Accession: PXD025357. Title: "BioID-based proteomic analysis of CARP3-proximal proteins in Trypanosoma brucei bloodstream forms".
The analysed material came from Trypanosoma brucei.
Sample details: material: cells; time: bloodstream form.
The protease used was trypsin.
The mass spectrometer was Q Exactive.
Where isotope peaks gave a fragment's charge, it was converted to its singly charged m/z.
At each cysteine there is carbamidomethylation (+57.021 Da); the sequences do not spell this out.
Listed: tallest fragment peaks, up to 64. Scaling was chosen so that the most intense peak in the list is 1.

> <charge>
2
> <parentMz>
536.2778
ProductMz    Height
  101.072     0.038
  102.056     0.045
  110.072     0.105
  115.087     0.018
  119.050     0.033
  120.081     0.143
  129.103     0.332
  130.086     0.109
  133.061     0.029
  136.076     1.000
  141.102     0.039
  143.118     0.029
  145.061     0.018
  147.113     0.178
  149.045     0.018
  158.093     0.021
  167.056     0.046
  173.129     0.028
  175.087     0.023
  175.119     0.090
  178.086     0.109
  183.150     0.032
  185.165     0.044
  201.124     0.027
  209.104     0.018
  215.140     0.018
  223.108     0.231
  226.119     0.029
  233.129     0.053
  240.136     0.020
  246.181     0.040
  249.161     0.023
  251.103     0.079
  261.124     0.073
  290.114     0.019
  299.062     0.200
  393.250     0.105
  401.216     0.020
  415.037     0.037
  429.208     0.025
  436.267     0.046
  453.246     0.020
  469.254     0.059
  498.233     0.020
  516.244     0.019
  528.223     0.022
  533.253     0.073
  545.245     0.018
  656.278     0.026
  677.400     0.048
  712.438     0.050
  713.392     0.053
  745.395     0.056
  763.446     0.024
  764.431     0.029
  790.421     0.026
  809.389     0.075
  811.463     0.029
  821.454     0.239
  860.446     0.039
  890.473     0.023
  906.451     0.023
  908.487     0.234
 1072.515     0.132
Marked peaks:
147.113 y1 +K
246.181 y2 +V
393.250 y3 +F
677.400 y6 +GNI
764.431 y7 +S
821.454 y8 +G
908.487 y9 +S
251.103 b2 +YS
129.103 y1-H2O
130.086 y1-NH3
890.473 y9-H2O
290.114 b3-H2O
223.108 a2
145.061 internal SG
120.081 imm F
136.076 imm Y
Shortlist:
1. YSGSGNIFVK (99%)
Molecular formula: C49H74N12O15; Error: +1.3 ppm; Explained intensity: 57%; Bond coverage: 7 of 9; From protein: Polyadenylate-binding protein (Tb09.211.0930, Q38E63); Organism: Trypanosoma brucei; Observed mass: 1070.541 Da; Stretches of unproven order: G5-I7